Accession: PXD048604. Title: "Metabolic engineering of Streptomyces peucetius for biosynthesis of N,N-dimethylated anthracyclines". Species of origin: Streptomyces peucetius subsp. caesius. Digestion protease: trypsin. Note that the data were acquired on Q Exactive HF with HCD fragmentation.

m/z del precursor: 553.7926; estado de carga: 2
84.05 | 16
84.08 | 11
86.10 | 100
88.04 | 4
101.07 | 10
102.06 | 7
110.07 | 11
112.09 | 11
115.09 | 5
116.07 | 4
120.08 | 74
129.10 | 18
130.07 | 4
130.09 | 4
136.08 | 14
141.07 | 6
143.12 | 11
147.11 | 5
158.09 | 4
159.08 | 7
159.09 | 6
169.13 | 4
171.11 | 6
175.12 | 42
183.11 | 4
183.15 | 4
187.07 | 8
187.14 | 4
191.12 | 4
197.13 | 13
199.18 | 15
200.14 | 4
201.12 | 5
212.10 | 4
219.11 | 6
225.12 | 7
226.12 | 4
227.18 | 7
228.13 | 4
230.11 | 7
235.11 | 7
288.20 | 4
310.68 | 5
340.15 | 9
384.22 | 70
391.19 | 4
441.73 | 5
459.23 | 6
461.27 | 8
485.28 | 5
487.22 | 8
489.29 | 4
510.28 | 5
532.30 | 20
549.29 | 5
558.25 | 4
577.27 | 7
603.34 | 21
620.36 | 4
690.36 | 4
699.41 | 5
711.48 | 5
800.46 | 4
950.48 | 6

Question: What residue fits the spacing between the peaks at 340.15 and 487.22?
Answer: The difference is 147.07, which corresponds to phenylalanine (F), residue mass 147.07.

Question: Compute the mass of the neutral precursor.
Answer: Neutral mass = 2 × (m/z − 1.00728) = 1105.571 Da.

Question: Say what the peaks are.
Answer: y1 +R = 175.12 | y5 = 620.36 | y5++ = 310.68 | y6++ +F = 384.22 | y7++ +D = 441.73 | b2 +(-17.03)-QL = 225.12 | b3 +D = 340.15 | b4 +F = 487.22 | b5 +A = 558.25 | y1-NH3 = 158.09 | y3-NH3 = 461.27 | y4-NH3 = 532.30 | y5-NH3 = 603.34 | a1 = 84.05 | a2 = 197.13 | a4 = 459.23 | int FA-CO = 191.12 | int FA = 219.11 | L/I immonium = 86.10 | D immonium = 88.04 | Q immonium = 101.07 | R-NH3 immonium = 112.09 | F immonium = 120.08

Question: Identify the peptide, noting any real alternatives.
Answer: (-17.03)-QLDFAAFRR (very strong, 99%)

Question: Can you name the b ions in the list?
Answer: b2, b3, b4 and b5.